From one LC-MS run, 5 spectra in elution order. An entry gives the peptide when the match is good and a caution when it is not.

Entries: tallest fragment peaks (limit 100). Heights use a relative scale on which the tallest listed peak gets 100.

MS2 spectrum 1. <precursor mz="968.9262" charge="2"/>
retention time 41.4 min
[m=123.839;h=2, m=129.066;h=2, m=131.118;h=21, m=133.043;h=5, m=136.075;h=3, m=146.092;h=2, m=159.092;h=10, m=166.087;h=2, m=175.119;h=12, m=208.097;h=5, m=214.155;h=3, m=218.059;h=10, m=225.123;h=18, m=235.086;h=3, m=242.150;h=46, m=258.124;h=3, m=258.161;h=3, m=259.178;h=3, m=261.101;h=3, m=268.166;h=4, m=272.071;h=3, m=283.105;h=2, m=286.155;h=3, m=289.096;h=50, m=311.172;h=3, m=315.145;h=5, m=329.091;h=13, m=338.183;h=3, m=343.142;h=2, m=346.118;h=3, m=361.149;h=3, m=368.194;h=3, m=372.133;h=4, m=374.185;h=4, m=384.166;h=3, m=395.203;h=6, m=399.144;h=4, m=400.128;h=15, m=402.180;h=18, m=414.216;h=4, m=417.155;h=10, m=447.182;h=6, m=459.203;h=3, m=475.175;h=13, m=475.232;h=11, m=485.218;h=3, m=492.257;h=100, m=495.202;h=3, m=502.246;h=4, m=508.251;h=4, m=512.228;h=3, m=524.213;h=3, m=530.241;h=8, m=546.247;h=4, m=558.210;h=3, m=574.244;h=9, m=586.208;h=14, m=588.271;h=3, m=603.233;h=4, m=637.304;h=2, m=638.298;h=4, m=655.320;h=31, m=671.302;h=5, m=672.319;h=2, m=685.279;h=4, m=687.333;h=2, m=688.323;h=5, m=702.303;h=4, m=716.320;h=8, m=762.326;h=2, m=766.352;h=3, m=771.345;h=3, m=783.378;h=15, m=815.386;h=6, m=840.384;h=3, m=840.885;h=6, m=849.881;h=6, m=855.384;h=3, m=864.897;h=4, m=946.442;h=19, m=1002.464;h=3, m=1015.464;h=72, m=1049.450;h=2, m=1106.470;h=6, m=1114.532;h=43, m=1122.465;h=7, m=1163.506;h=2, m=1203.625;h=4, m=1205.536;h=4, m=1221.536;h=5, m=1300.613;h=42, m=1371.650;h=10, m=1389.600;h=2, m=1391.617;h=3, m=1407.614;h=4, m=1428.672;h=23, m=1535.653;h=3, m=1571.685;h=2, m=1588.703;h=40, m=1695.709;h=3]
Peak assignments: no ion series assigned
Interpretation: none found

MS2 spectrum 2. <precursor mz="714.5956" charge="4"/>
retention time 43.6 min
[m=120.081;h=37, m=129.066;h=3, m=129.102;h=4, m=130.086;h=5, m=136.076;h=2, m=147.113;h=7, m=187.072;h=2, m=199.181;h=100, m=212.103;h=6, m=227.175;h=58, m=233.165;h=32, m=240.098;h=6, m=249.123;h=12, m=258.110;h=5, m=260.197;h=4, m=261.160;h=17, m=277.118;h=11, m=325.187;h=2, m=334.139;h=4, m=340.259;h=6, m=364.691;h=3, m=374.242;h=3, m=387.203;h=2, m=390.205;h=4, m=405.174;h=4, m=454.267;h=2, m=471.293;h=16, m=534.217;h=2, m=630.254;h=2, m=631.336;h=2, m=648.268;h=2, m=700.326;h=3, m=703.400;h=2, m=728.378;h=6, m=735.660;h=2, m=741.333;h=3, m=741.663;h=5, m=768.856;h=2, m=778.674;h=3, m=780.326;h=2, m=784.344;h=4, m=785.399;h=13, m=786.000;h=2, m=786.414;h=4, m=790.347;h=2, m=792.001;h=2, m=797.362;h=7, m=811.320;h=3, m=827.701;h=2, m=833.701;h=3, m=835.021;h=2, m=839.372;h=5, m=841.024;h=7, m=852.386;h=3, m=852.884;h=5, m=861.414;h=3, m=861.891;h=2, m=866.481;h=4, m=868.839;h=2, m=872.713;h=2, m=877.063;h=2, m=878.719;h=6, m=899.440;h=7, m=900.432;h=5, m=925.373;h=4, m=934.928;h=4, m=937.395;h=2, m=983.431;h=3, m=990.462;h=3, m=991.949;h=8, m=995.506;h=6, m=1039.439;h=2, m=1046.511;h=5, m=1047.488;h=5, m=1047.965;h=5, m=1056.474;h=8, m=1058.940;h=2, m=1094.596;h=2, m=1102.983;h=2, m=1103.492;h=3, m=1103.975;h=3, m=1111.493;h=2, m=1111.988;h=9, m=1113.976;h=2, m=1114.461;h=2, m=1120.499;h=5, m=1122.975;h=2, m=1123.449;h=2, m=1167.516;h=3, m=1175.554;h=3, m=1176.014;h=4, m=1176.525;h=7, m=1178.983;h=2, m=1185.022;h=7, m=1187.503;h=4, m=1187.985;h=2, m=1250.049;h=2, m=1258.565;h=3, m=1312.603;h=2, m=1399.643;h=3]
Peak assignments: 147.11 -> y1 +K | 260.20 -> y2 +L | 374.24 -> y3 +N | 471.29 -> y4 +P | 728.38 -> y6 +PC[+57.0215] | 364.69 -> y6++ | 785.40 -> y7 +G | 899.44 -> y8 +N | 1046.51 -> y9 +F | 1175.55 -> y10 +E | 1312.60 -> y11 +H | 1399.64 -> y12 +S | 700.33 -> y12++ | 768.86 -> y13++ +H | 797.36 -> y14++ +G | 934.93 -> y16++ +FQ | 991.95 -> y17++ +N | 1056.47 -> y18++ +E | 1120.50 -> y19++ +Q | 1185.02 -> y20++ +E | 790.35 -> y20+++ | 1258.57 -> y21++ +F | 839.37 -> y21+++ | 877.06 -> y22+++ +I | 227.18 -> b2 +II | 340.26 -> b3 +I | 129.10 -> y1-H2O | 130.09 -> y1-NH3 | 454.27 -> y4-NH3 | 852.39 -> y15-H2O++ | 852.88 -> y15-NH3++ | 983.43 -> y17-NH3++ | 1047.97 -> y18-NH3++ | 1111.49 -> y19-H2O++ | 1111.99 -> y19-NH3++ | 1176.01 -> y20-H2O++ | 1250.05 -> y21-NH3++ | 199.18 -> a2 | 212.10 -> int(PN) | 233.17 -> int(IF-CO) | 240.10 -> int(EQ-H2O) | 249.12 -> int(FE-CO) | 258.11 -> int(EQ) | 261.16 -> int(IF) | 277.12 -> int(FE) | 325.19 -> int(PNL) | 390.21 -> int(IFE) | 405.17 -> int(FEQ) | 534.22 -> int(FEQE) | 120.08 -> immonium F | 1176.53 -> y20-H2O++ isotope
Interpretation: IIIFEQENFQGHSHEFNGPC[+57.0215]PNLK
P(correct): 75%
Competing matches: none found

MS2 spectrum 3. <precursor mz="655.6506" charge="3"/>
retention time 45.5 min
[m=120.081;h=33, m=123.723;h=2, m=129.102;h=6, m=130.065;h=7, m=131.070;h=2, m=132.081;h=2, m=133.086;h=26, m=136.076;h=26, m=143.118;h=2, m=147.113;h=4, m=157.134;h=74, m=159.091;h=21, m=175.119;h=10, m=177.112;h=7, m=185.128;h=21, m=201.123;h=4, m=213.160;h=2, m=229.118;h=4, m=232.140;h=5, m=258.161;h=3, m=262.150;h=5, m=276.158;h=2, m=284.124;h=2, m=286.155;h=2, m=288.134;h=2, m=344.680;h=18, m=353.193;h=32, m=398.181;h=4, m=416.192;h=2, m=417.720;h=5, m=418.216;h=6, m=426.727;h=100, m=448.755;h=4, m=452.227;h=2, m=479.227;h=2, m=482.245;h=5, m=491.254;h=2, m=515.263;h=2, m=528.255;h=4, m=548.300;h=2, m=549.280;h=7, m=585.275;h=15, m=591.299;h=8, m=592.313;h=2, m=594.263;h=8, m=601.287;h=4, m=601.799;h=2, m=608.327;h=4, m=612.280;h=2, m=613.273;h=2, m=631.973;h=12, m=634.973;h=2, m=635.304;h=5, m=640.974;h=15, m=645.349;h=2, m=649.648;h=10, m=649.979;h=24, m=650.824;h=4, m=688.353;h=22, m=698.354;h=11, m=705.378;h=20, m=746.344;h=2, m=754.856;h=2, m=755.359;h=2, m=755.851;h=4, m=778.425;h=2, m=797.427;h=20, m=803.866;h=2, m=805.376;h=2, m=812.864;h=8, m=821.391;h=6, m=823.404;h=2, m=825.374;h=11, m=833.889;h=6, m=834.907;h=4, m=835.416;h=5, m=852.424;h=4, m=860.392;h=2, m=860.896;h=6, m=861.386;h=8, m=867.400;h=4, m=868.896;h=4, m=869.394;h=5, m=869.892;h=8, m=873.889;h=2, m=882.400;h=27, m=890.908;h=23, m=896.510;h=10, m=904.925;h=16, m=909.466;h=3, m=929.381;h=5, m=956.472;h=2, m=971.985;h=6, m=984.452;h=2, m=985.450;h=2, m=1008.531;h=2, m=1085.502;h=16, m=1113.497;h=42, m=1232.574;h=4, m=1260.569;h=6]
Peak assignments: no ion series assigned
Interpretation: no peptide assigned

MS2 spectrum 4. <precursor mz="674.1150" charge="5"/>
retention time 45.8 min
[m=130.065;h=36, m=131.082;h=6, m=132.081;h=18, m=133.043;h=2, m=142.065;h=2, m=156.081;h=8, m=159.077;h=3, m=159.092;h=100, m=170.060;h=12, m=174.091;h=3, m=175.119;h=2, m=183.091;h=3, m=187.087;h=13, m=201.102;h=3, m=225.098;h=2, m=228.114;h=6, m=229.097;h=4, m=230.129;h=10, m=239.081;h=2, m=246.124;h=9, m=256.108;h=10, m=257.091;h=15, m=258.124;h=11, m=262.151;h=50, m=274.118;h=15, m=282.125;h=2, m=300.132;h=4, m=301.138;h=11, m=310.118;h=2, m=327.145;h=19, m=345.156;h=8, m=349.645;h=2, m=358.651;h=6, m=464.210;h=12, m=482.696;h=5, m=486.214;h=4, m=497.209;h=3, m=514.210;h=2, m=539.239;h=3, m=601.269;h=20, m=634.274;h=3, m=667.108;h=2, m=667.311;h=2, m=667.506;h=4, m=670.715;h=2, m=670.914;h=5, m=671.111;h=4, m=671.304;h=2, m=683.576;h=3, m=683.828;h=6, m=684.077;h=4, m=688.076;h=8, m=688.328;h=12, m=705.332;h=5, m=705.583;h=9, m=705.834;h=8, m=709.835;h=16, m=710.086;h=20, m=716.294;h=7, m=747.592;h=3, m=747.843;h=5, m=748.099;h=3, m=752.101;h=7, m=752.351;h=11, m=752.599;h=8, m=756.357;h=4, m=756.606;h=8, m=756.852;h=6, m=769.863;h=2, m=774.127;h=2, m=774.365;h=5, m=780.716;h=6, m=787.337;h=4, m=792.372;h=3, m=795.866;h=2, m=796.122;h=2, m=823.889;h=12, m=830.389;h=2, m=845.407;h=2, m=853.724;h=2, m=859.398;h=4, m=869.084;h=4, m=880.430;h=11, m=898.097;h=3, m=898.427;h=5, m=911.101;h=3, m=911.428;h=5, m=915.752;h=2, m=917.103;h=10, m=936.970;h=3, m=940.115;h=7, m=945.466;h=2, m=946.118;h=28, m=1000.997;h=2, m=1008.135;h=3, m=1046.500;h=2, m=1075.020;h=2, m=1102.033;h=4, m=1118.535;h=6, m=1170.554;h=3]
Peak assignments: 175.12 -> y1 +R | 262.15 -> y2 +S | 464.21 -> y4 +SD | 601.27 -> y5 +H | 301.14 -> y5++ | 716.29 -> y6 +N[+0.9840] | 358.65 -> y6++ | 787.34 -> y7 +A | 823.89 -> y14++ | 880.43 -> y15++ +L | 936.97 -> y16++ +L | 1001.00 -> y17++ +Q | 1102.03 -> y19++ +SD | 1170.55 -> y20++ +H | 780.72 -> y20+++ | 845.41 -> y22+++ +GH | 869.08 -> y23+++ +A | 898.10 -> y24+++ +S | 917.10 -> y25+++ +G | 946.12 -> y26+++ +S | 1008.14 -> y27+++ +W | 274.12 -> b2 +WS | 345.16 -> b3 +A | 349.65 -> y6-H2O++ | 256.11 -> b2-H2O | 327.15 -> b3-H2O | 246.12 -> a2 | 670.72 -> precursor-NH3^5 | 131.08 -> int(SA-CO) | 159.08 -> int(SA) | 225.10 -> int(HS) | 230.13 -> int(AW-CO) | 258.12 -> int(AW) | 133.04 -> immonium C(cam) | 159.09 -> immonium W | 670.91 -> precursor-NH3^5 isotope | 671.11 -> precursor-NH3^5 2nd isotope | 898.43 -> y24+++ isotope
Interpretation: WSAWSGSAGHHSDQLLSFRPVLC[+57.0215]AN[+0.9840]HSDSR
P(correct): 99%
Competing matches: none found
Modifications: carbamidomethylation on C23 and deamidation on N25
Formula: C145H212N46O46S
Intensity explained: 53%

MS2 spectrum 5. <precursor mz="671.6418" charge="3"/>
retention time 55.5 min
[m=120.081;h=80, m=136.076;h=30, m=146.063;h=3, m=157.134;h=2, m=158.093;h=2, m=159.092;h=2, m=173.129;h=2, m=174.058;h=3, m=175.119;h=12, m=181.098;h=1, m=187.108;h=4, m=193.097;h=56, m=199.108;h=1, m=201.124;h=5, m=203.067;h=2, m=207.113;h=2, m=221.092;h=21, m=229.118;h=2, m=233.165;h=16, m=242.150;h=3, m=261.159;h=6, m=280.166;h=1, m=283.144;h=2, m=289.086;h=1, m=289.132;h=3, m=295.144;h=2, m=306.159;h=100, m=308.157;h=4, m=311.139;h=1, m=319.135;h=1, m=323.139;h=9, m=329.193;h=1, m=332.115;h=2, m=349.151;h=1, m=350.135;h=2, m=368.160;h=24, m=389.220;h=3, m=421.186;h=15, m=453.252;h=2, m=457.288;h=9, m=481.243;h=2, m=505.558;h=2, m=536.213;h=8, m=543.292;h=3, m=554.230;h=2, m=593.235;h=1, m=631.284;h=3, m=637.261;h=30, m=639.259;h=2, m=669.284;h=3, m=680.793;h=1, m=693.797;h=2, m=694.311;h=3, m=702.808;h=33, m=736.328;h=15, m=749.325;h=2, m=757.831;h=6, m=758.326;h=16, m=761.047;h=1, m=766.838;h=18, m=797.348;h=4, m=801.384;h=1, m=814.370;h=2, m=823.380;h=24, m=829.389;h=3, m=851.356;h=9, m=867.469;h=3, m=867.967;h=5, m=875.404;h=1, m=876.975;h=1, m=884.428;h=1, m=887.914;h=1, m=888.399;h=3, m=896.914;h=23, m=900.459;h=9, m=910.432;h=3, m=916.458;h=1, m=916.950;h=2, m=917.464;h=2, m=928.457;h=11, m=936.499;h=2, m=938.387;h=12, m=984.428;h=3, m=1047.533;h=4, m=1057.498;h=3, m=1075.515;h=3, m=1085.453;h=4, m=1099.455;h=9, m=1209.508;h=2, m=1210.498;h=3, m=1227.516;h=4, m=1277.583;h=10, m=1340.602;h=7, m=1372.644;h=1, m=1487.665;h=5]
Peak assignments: no ion series assigned
Interpretation: unidentified

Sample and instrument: Sample source (organism): Bos taurus. Conditions of this sample: material: lens cortex (laser capture microdissected). enzyme=trypsin. Peptides were fragmented with HCD and the spectra were recorded on Q Exactive Plus.